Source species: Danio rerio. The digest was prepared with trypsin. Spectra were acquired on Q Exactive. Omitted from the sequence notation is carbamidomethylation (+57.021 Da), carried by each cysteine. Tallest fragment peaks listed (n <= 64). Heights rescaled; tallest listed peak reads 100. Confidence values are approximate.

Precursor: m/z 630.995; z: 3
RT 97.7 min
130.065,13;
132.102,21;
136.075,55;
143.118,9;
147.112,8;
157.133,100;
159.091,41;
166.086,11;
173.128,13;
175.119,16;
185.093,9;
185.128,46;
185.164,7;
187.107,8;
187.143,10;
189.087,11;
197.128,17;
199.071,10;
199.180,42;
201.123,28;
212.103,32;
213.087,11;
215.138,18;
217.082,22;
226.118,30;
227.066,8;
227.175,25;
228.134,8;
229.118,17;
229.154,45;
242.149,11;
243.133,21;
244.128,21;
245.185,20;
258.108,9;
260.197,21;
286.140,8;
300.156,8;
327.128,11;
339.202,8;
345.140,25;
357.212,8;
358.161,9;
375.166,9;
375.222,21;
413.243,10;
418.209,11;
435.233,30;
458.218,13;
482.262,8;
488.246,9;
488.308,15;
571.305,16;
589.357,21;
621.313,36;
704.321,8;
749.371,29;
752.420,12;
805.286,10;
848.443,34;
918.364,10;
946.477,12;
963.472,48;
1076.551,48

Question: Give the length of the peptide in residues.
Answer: The peptide is 16 residues long.

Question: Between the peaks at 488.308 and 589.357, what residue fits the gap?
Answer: Gap: 101.049 | Match: threonine (T) | Residue mass: 101.048

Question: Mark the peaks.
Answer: 136.08 is Y immonium; 199.18 is a2; 848.44 is y7-H2O; 227.18 is b2; 345.14 is internal SEQ; 589.36 is y5; 260.20 is y2; 375.22 is y3; 132.10 is y1; 571.31 is b5; 488.31 is y4; 946.48 is y8-NH3; 752.42 is y6; 327.13 is internal DPN; 375.17 is internal PNY; 358.16 is internal LED; 357.21 is y3-H2O; 482.26 is y8++; 704.32 is internal PNYTLD

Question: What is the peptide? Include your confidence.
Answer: LLSEQLEDPNYTLDKL (0.99)